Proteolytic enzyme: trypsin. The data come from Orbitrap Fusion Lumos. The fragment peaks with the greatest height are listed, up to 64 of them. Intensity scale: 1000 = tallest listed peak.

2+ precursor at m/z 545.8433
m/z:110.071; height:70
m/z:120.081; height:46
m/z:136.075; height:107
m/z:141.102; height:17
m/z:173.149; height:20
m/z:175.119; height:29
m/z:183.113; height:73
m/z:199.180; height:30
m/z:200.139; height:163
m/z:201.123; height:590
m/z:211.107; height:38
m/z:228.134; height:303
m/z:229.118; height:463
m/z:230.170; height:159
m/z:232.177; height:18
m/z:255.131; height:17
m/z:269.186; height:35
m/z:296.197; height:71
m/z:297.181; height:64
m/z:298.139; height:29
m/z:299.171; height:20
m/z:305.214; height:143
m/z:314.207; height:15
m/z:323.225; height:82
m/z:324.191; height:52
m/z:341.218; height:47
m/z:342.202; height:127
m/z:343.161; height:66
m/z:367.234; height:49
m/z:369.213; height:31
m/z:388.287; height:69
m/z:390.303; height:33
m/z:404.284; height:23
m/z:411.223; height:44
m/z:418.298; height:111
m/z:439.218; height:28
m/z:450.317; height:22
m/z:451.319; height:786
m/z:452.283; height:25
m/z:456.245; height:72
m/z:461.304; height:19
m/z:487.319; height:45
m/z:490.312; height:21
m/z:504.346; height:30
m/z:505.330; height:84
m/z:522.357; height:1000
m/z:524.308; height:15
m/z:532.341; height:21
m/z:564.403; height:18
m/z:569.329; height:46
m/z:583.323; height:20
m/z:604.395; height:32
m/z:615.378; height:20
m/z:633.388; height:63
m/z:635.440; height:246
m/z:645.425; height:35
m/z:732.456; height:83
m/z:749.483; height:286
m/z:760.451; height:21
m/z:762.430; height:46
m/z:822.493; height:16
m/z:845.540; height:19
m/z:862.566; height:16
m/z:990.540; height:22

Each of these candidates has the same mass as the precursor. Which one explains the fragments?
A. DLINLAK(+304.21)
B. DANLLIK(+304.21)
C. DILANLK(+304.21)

Candidate A: DLINLAK(+304.21). Compare the matched b and y ions: 9 for A, 2 for B and 6 for C.

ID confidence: confident
Labelled peaks:
451.319	y1
522.357	y2
635.440	y3
749.483	y4
862.566	y5
229.118	b2
342.202	b3
456.245	b4
569.329	b5
504.346	y2-H2O
505.330	y2-NH3
732.456	y4-NH3
845.540	y5-NH3
211.107	b2-H2O
324.191	b3-H2O
439.218	b4-NH3
201.123	a2
314.207	a3
200.139	internal IN-CO
228.134	internal IN
299.171	internal NLA
341.218	internal LIN
305.214	cleaved tag